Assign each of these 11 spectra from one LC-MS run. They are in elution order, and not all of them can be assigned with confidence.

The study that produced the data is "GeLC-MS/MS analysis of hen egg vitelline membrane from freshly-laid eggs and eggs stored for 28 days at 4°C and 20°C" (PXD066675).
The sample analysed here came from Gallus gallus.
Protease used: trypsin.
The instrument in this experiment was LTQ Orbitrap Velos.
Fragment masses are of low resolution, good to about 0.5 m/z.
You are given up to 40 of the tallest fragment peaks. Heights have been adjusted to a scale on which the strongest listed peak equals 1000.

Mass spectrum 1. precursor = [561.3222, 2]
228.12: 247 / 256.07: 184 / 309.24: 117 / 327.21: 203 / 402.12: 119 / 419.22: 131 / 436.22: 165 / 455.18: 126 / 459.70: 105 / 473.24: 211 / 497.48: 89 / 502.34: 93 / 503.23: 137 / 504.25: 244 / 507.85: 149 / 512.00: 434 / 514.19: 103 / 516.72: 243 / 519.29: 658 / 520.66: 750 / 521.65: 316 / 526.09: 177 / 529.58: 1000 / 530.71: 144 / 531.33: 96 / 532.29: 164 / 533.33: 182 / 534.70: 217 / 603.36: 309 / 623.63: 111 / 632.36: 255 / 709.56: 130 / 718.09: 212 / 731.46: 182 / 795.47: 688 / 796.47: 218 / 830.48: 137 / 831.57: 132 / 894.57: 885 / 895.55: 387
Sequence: VKVYLPQM(+15.99)K (prob. 55%) or VKVYLP(+15.99)QMK (prob. 15%)
Same sequence; the site is what is uncertain.
Labelled peaks, assuming the first: {"228.12": "b2", "309.24": "b3-H2O", "327.21": "b3", "473.24": "b4-NH3", "512.00": "y8++", "519.29": "y4", "603.36": "b5", "632.36": "y5", "795.47": "y6", "796.47": "y6 iso1", "894.57": "y7", "895.55": "y7 iso1"}

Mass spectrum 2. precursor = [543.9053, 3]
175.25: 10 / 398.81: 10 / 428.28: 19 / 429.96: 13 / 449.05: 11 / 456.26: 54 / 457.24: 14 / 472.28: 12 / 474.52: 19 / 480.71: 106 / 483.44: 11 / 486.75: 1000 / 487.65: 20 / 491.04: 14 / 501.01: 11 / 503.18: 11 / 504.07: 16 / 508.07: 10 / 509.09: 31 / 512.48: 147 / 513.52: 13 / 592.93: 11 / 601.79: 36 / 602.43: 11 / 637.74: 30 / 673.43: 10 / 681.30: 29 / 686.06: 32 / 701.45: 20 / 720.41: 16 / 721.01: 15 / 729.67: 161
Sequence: GDPSAW(+15.99)SWGAEAHSR (prob. 45%) or GDPSAWSW(+15.99)GAEAHSR (prob. 15%) or GDPSAWSWGAEAH(+15.99)SR (prob. 10%)
Same sequence; the site is what is uncertain.
Labelled peaks, assuming the first: {"480.71": "b9++", "486.75": "y13+++", "601.79": "y10++", "637.74": "y11++", "681.30": "y12++", "729.67": "y13++"}

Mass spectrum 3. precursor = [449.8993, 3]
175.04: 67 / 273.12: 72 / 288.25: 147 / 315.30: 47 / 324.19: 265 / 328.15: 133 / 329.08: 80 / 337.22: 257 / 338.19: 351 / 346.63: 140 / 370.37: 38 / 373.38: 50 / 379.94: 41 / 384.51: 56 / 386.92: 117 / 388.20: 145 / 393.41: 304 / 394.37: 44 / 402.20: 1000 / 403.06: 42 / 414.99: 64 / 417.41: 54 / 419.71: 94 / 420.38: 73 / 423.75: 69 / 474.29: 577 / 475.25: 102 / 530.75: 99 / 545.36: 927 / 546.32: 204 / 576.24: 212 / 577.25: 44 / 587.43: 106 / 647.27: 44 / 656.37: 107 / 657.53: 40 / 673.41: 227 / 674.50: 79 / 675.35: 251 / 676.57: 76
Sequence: unknown

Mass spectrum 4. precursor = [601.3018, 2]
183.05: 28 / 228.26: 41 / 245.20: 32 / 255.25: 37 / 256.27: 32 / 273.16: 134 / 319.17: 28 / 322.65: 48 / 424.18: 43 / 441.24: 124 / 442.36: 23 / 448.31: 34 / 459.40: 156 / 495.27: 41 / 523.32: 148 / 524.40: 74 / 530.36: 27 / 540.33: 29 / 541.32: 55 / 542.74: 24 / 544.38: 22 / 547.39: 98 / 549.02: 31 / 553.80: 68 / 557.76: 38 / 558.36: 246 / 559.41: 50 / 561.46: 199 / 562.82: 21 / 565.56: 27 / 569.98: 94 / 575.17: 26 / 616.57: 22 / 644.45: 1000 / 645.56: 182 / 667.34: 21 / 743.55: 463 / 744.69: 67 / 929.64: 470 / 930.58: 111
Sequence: (+57.02)-NTWVPVEGSR (prob. 55%)
Labelled peaks: {"255.25": "b2-H2O", "273.16": "b2", "319.17": "y3", "441.24": "b3-H2O", "448.31": "y4", "459.40": "b3", "540.33": "b4-H2O", "541.32": "b4-NH3", "547.39": "y5", "558.36": "b4", "559.41": "b4 iso1", "644.45": "y6", "645.56": "y6 iso1", "743.55": "y7", "744.69": "y7 iso1", "929.64": "y8", "930.58": "y8 iso1"}

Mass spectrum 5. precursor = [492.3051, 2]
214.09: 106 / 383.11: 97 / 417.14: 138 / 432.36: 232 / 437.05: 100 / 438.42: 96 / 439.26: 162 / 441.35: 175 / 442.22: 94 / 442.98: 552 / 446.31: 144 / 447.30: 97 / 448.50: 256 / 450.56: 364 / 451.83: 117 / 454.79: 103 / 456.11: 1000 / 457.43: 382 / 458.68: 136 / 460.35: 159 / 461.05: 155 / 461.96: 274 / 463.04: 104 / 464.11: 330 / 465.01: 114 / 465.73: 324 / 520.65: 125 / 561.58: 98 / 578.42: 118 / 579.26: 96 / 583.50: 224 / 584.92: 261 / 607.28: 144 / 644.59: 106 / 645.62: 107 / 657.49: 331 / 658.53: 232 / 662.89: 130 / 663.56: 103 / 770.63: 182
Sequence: VNIHLLFK (prob. 95%)
Modified residues: none
Molecular formula: C48H78N12O10
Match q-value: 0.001
Source protein: Ovalbumin-related protein X (SERPINB14C) (OVALX, A0A8V0YAS0)
Order taken from the database: L5-K8
Labelled peaks: {"214.09": "b2", "442.98": "y7++", "446.31": "b4-H2O", "464.11": "b4", "465.01": "b4 iso1", "657.49": "y5", "770.63": "y6"}

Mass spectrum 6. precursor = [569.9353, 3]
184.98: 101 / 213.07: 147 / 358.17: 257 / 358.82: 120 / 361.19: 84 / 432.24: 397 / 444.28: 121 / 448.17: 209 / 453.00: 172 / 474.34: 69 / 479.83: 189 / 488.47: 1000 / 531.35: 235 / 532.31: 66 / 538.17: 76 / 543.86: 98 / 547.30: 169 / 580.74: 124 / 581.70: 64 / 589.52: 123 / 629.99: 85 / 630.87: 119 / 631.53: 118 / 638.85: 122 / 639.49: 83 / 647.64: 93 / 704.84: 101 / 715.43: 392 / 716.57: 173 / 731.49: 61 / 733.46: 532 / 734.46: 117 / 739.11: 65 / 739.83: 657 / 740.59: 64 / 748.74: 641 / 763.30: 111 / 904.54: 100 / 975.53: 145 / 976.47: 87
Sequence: IVSDGNGM(+15.99)NAW(+15.99)VAWR (prob. 70%)
Labelled peaks: {"213.07": "b2", "361.19": "y2", "432.24": "y3", "453.00": "b9++", "488.47": "b10++", "531.35": "y4", "532.31": "y4 iso1", "589.52": "b11++", "629.99": "b12-H2O++", "647.64": "y11++", "704.84": "y12++", "715.43": "y5-H2O", "716.57": "y5-H2O iso1", "733.46": "y5", "734.46": "y5 iso1", "748.74": "y13++", "904.54": "b9", "975.53": "b10", "976.47": "b10 iso1"}

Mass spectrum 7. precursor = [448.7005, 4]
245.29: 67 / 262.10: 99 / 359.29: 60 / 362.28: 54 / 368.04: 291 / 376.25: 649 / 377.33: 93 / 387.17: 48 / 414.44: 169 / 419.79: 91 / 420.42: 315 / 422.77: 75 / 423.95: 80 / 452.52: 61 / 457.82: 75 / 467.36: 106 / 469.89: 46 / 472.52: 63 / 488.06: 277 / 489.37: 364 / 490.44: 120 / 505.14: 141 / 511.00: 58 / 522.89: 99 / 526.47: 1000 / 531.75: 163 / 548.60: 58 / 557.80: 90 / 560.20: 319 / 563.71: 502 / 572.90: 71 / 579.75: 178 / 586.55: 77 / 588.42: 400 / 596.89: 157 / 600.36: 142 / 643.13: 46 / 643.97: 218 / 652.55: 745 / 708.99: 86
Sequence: EVM(+15.99)EKNH(+15.99)TAVDEDSR (prob. 35%)
Labelled peaks: {"262.10": "y2", "376.25": "b3", "505.14": "b4", "586.55": "b10++", "643.97": "b11++", "708.99": "y12++"}

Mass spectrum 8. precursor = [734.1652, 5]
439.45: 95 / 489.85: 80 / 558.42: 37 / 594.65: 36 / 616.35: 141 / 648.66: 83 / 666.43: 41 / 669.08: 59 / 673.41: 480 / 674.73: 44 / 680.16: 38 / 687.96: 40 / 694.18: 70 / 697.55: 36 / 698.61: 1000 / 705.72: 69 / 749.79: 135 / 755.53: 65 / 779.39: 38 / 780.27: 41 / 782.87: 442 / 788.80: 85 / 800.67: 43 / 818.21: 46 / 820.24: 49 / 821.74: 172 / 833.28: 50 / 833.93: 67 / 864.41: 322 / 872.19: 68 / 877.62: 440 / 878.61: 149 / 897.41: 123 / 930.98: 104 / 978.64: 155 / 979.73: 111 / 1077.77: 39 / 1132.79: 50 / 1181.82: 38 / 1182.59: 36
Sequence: HSSLNAAHN(+0.98)TVTFAAGLHEC(+57.02)GSVVQVTPDTLIYR (prob. 25%) or HSSLNAAHNTVTFAAGLHEC(+57.02)GSVVQ(+0.98)VTPDTLIYR (prob. 25%) or HSSLN(+0.98)AAHNTVTFAAGLHEC(+57.02)GSVVQVTPDTLIYR (prob. 20%)
Same sequence; the site is what is uncertain.
Labelled peaks, assuming the first: {"439.45": "y7++", "489.85": "y8++", "780.27": "y6", "788.80": "b23+++", "818.21": "b8", "821.74": "b24+++", "864.41": "b25+++", "877.62": "y7", "878.61": "y7 iso1", "897.41": "b26+++", "930.98": "b27+++", "978.64": "y8", "979.73": "y8 iso1", "1077.77": "y9", "1132.79": "b22++"}

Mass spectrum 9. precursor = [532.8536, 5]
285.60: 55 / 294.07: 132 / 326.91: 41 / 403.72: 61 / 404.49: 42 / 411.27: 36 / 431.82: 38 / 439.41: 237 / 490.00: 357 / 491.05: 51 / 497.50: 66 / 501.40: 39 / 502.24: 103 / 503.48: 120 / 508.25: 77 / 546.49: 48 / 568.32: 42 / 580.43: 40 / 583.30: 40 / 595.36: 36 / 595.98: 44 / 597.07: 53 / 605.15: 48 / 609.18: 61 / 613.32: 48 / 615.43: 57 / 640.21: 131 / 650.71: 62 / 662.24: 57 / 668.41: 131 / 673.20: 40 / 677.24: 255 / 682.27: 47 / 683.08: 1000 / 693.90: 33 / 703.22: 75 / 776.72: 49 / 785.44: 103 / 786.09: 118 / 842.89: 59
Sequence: NLC(+57.02)NIPC(+57.02)SALLSSDITASVNC(+57.02)AKK and an aluminium ion in place of three protons (+23.958 Da), position not fixed by the fragments (prob. 40%)
Labelled peaks: {"439.41": "y8++", "490.00": "y9++", "502.24": "b4", "615.43": "b5", "683.08": "y19+++", "785.44": "b14++"}

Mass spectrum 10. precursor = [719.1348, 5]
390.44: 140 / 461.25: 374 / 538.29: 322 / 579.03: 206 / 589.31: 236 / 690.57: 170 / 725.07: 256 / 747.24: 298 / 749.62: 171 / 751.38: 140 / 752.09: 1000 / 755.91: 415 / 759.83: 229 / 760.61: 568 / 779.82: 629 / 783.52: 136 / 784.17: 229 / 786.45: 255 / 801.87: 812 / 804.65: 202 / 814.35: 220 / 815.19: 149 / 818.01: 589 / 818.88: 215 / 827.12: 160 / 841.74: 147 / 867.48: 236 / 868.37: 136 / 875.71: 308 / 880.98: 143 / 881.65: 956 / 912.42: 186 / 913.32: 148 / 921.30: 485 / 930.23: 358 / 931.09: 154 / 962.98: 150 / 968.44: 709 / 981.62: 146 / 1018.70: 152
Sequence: HGLDN(+0.98)YRGYSLGNWVC(+57.02)AAKFESNFNTQATNR (prob. 40%) or HGLDNYRGYSLGN(+0.98)WVC(+57.02)AAKFESNFNTQATNR (prob. 40%)
Same sequence; the site is what is uncertain.
Labelled peaks, assuming the first: {"390.44": "y3", "461.25": "y4", "538.29": "b5", "589.31": "y5", "690.57": "y6", "725.07": "b13++", "786.45": "y7-H2O", "814.35": "b21+++ or y14++", "818.01": "b14++", "867.48": "b15++", "930.23": "y16++ or b24+++", "968.44": "b25+++", "1018.70": "b18++"}

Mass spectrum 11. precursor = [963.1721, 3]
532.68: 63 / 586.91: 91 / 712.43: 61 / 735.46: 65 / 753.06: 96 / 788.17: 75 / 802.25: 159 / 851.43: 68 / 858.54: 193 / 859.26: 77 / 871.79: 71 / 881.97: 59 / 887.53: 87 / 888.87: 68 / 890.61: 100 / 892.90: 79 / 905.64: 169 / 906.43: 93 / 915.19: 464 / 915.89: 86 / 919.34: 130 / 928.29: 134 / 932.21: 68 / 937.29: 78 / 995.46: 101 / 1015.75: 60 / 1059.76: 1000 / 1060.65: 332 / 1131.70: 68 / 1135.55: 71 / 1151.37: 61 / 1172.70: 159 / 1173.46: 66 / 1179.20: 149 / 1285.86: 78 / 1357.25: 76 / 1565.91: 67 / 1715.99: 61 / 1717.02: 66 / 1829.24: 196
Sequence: ILELPFASGDLSM(+15.99)LVLLPDEVSDLER (prob. 40%)
Labelled peaks: {"532.68": "y4", "586.91": "y10++", "802.25": "b15++", "858.54": "b16++", "871.79": "b8", "915.19": "b17++", "1015.75": "a10", "1059.76": "y9", "1060.65": "y9 iso1", "1135.55": "b21++", "1172.70": "y10", "1285.86": "y11", "1357.25": "b25++", "1715.99": "b16", "1717.02": "b16 iso1", "1829.24": "b17"}